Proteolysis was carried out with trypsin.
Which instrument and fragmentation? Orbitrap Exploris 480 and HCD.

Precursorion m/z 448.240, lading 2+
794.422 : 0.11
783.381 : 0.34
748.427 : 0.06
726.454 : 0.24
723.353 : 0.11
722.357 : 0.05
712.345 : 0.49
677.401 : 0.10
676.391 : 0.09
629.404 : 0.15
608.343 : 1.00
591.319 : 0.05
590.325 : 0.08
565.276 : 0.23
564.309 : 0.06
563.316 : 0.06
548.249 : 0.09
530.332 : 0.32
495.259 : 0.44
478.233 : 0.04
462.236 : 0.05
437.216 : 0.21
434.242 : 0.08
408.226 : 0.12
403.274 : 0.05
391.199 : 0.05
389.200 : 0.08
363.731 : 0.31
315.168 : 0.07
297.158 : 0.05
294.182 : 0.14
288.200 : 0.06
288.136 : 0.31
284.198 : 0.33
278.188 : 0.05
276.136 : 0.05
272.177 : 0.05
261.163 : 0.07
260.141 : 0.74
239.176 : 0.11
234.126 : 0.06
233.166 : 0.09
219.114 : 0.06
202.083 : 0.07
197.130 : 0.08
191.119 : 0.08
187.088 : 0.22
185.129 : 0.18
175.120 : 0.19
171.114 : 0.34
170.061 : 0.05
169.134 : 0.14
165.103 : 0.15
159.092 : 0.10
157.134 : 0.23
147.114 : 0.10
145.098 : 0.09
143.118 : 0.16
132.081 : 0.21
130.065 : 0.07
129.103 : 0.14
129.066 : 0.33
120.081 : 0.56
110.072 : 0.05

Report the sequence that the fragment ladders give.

The precursor appears at m/z 448.240 with charge 2+; its neutral mass is 894.465 Da.

The y series is read from the C-terminus and starts from water plus a proton (19.018):
y1 147.114: +128.096 = K
y2 294.182: +147.068 = F
y3 408.226: +114.044 = N
y4 495.259: +87.033 = S
y5 608.343: +113.084 = L/I
y6 794.422: +186.079 = W
Intact peptide (MH+) less the final y ion: 101.05 = T

The spectrum is assigned to TWISNFK, calculated mass 894.460 Da. The mass differences alone cannot distinguish L from I.

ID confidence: 0.99
Fragment annotation: 147.11: y1+, 294.18: y2+, 408.23: y3+, 495.26: y4+, 608.34: y5+, 794.42: y6+, 288.14: b2+, 129.10: y1-H2O+, 391.20: y3-NH3+, 478.23: y4-NH3+, 591.32: y5-NH3+, 389.20: y6-NH3++, 260.14: a2+, 297.16: internal ISN-H2O, 315.17: internal ISN, 462.24: internal ISNF, 120.08: imm. F, 159.09: imm. W